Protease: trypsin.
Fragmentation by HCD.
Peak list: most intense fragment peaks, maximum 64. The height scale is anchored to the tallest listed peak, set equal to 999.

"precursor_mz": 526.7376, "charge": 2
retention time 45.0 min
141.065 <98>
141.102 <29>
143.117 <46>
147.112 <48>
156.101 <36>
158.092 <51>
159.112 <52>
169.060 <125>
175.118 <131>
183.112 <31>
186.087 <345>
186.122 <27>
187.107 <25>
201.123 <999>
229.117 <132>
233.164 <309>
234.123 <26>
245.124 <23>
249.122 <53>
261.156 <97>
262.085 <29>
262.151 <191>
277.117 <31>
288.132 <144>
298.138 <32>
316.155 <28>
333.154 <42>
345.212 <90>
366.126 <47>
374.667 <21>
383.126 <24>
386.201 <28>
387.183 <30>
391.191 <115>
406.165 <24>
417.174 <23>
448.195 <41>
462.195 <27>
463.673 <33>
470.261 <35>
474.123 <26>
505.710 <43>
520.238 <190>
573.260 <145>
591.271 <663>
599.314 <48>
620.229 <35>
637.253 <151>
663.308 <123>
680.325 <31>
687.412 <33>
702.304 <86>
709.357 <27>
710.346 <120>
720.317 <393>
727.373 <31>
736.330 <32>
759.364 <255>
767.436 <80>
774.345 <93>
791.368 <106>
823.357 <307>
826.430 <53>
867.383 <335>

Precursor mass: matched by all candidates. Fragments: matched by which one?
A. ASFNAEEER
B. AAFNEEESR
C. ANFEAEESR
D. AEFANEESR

C, i.e. ANFEAEESR. The counts of b and y ions that match are 1 for A, 4 for B, 10 for C and 4 for D.

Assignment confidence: 99%
Peak labels: 158.092 -> a2; 169.060 -> b2-NH3; 175.118 -> y1; 186.087 -> b2; 245.124 -> y2-NH3; 249.122 -> internal-FE-CO; 262.151 -> y2; 277.117 -> internal-FE; 333.154 -> b3; 391.191 -> y3; 462.195 -> b4; 520.238 -> y4; 573.260 -> y5-H2O; 591.271 -> y5; 702.304 -> y6-H2O; 720.317 -> y6; 867.383 -> y7